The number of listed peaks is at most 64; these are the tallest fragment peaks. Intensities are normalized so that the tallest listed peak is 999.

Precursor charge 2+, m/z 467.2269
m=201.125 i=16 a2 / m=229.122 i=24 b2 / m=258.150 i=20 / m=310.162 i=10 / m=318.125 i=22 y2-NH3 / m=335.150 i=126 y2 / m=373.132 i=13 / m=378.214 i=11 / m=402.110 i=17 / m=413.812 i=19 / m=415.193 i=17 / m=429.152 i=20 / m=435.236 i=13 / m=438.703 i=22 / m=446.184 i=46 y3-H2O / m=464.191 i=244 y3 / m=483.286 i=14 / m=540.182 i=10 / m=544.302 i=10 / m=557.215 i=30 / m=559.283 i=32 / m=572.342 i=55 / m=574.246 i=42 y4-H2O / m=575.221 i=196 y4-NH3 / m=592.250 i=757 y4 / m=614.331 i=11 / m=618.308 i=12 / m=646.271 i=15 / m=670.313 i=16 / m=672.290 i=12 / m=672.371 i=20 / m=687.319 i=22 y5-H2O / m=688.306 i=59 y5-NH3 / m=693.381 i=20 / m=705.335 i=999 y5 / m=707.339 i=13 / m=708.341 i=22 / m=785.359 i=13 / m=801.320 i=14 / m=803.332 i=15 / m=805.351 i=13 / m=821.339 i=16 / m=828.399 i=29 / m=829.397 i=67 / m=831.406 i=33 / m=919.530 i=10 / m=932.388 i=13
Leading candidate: DILQEC(cam)R (0.98)
Molecular formula: C37H64N12O14S; Monoisotopic mass: 932.4386 Da; Precursor error: +0.7 ppm; Bonds covered: 4 of 6; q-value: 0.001; Measured neutral mass: 932.439 Da

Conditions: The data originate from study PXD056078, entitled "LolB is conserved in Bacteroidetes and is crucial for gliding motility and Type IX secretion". The sample originates from Flavobacterium johnsoniae. Protease for the digest: trypsin. Tandem mass spectra were obtained on timsTOF Pro.